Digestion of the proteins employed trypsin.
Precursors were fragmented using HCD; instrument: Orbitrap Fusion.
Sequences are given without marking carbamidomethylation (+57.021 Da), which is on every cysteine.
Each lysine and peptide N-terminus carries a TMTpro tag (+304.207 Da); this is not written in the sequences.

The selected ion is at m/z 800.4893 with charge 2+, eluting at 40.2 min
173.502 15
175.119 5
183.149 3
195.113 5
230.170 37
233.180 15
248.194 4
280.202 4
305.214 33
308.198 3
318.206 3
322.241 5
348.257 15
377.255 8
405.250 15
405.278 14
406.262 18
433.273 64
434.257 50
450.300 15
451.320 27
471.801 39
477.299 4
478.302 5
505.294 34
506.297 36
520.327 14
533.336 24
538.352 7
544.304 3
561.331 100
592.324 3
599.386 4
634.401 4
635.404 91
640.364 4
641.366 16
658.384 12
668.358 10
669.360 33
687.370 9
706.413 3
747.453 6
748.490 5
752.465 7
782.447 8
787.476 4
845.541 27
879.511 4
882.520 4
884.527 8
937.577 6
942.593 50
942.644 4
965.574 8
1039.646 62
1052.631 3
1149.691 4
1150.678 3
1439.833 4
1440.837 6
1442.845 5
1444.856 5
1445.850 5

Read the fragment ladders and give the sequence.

The precursor appears at m/z 800.4893 with charge 2+; its neutral mass is 1598.964 Da.

y series, read from the C-terminus, starting from water plus a proton (19.018):
y1 451.320: +432.302 = K(+304.21)
y2 538.352: +87.032 = S
y3 635.404: +97.052 = P
y4 748.490: +113.086 = L/I
y5 845.541: +97.051 = P
y6 942.593: +97.052 = P
y7 1039.646: +97.053 = P
Last y ion to MH+: 560.33 = tentatively Q + Q, after taking off the terminal +304.21

b series, read from the N-terminus, starting from a proton (1.007):
b1 433.273: +432.266 = Q with the terminal +304.21
b2 561.331: +128.058 = Q
b3 658.384: +97.053 = P
b 965.574: +307.190 = a gap of unknown composition
Gap from the last b ion to MH+ - H2O: 616.39 = a gap of unknown composition

The match is the peptide QQPPPLPSK. Its calculated mass is 1598.964 Da. Note that the steps do not separate L from I.

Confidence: 99%
What each peak is:
- int(PP), 195.113
- intact tag, 305.214
- int(PPL), 308.198
- int(PPPL), 405.250
- a1, 405.278
- b1, 433.273
- y1, 451.320
- y6++, 471.801
- y7++, 520.327
- a2, 533.336
- y2, 538.352
- b2-NH3, 544.304
- b2, 561.331
- y3, 635.404
- b3, 658.384
- y4, 748.490
- y5, 845.541
- a6, 937.577
- y6, 942.593
- b6, 965.574
- y7, 1039.646
- y8-H2O, 1149.691
- y8-NH3, 1150.678